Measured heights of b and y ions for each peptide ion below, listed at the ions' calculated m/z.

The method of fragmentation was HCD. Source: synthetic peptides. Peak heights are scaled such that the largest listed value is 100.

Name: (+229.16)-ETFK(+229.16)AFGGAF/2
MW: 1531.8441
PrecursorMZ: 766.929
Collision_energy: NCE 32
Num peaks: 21
166.086 4 y1
237.123 2 y2
294.145 1 y3
351.166 1 y4
359.213 28 b1
460.260 13 b2
498.235 2 y5
518.316 41 b5^2
591.850 65 b6^2
607.329 10 b3
620.361 44 b7^2
648.871 84 b8^2
684.390 100 b9^2
926.530 14 y7
964.587 8 b4
1035.624 7 b5
1073.598 13 y8
1174.646 26 y9
1182.692 4 b6
1239.714 1 b7
1296.735 1 b8

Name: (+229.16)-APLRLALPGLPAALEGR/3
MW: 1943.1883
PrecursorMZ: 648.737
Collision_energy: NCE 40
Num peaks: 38
175.119 28 y1
232.140 64 y2
301.207 34 b1
334.226 27 b4^2
357.201 14 y7^2
361.183 7 y3
390.768 5 b5^2
398.260 3 b2
426.287 19 b6^2
474.267 8 y4
482.829 18 b7^2
490.780 3 y10^2
511.344 12 b3
531.355 6 b8^2
545.304 20 y5
559.866 43 b9^2
664.934 15 b11^2
667.445 2 b4
700.453 43 b12^2
713.394 89 y7
717.433 2 y14^2
735.972 34 b13^2
780.529 3 b5
792.514 6 b14^2
822.501 24 y16^2
826.478 6 y8
851.566 6 b6
857.035 5 b15^2
883.500 19 y9
885.546 8 b16^2
964.651 11 b7
980.552 100 y10
1093.636 13 y11
1118.725 14 b9
1164.674 14 y12
1231.809 13 b10
1277.758 13 y13
1470.936 1 b13

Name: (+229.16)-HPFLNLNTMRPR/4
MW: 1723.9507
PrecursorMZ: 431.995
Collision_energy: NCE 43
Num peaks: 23
175.119 13 y1
184.118 10 b1^2
232.645 3 b2^2
272.172 22 y2
280.160 2 y4^2
306.179 3 b3^2
330.684 3 y5^2
362.721 1 b4^2
367.229 100 b1
387.706 4 y6^2
419.742 1 b5^2
428.273 1 y3
444.248 6 y7^2
464.282 3 b2
501.269 9 y8^2
557.811 8 y9^2
559.313 2 y4
611.350 4 b3
631.345 5 y10^2
660.361 3 y5
774.404 5 y6
887.488 2 y7
1001.531 2 y8

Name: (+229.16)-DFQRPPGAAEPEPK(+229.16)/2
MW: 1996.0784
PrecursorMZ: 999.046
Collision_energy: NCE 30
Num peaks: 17
345.197 12 b1
376.276 8 y1
473.328 98 y2
611.337 4 y10^2
620.324 7 b3
649.838 6 b10^2
689.388 4 y11^2
699.424 52 y4
762.886 15 b12^2
776.425 35 b4
826.952 100 y13^2
828.466 5 y5
899.504 4 y6
1221.668 30 y10
1298.669 33 b10
1524.764 35 b12
1652.896 4 y13

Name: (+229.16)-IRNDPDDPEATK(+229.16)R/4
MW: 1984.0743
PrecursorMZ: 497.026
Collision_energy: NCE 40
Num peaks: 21
175.119 12 y1
250.181 10 b2^2
266.692 1 y2^2
307.203 9 b3^2
343.254 4 b1
352.734 16 y4^2
364.716 100 b4^2
417.256 3 y5^2
465.782 88 y6^2
470.756 11 b6^2
523.296 6 y7^2
528.270 29 b7^2
576.796 2 b8^2
580.809 2 y8^2
613.398 1 b3
629.335 14 y9^2
641.317 2 b9^2
704.462 2 y4
728.425 3 b4
833.504 1 y5
930.557 2 y6

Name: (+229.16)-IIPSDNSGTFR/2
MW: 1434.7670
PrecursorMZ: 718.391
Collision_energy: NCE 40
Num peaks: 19
175.119 26 y1
322.187 6 y2
343.254 100 b1
423.235 2 y3
456.338 57 b2
480.257 5 y4
490.725 2 y9^2
567.289 6 y5
640.423 4 b4
681.331 54 y6
755.450 16 b5
796.358 5 y7
869.493 4 b6
883.390 7 y8
956.525 3 b7
980.443 71 y9
1013.547 3 b8
1093.527 30 y10
1114.594 2 b9

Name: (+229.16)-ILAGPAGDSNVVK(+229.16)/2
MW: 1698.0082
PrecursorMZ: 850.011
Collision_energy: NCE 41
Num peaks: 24
343.254 100 b1
376.276 61 y1
456.338 73 b2
475.344 36 y2
527.375 45 b3
574.413 13 y3
584.397 37 b4
681.450 2 b5
688.456 7 y4
752.487 7 b6
775.488 23 y5
809.508 3 b7
890.514 4 y6
924.535 12 b8
947.536 9 y7
1011.567 5 b9
1018.573 3 y8
1115.626 9 y9
1125.610 12 b10
1172.647 9 y10
1224.679 4 b11
1243.684 7 y11
1323.747 2 b12
1356.768 4 y12

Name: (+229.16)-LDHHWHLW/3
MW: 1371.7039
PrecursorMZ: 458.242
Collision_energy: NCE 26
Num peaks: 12
205.097 4 y1
318.181 3 y2
366.703 2 b4^2
389.693 4 y5^2
455.240 1 y3
458.281 100 b2
459.743 3 b5^2
528.272 12 b6^2
584.814 5 b7^2
595.340 4 b3
641.319 1 y4
732.399 1 b4

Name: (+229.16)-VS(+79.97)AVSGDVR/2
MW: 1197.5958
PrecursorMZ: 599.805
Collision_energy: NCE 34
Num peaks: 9
175.119 13 y1
274.187 100 y2
329.239 7 b1
496.237 2 b2
533.268 3 y5
632.336 3 y6
666.343 3 b4
703.373 5 y7
925.423 10 b7

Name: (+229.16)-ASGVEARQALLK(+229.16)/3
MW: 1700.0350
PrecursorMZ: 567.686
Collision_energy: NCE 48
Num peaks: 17
301.207 48 b1
376.276 100 y1
388.239 28 b2
445.261 100 b3
450.759 17 b7^2
489.360 64 y2
514.843 17 y7^2
544.329 87 b4
550.307 6 b9^2
602.444 24 y3
606.849 4 b10^2
673.372 73 b5
673.481 18 y4
700.925 3 y11^2
744.409 20 b6
801.540 7 y5
900.510 4 b7

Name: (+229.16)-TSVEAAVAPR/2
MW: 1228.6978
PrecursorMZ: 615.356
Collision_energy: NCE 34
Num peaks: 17
175.119 59 y1
272.172 75 y2
331.218 82 b1
343.209 34 y3
418.250 41 b2
442.277 14 y4
513.314 14 y5
517.318 34 b3
584.352 100 y6
646.361 73 b4
713.394 27 y7
717.398 45 b5
788.435 95 b6
812.462 16 y8
887.504 57 b7
899.495 50 y9
958.541 57 b8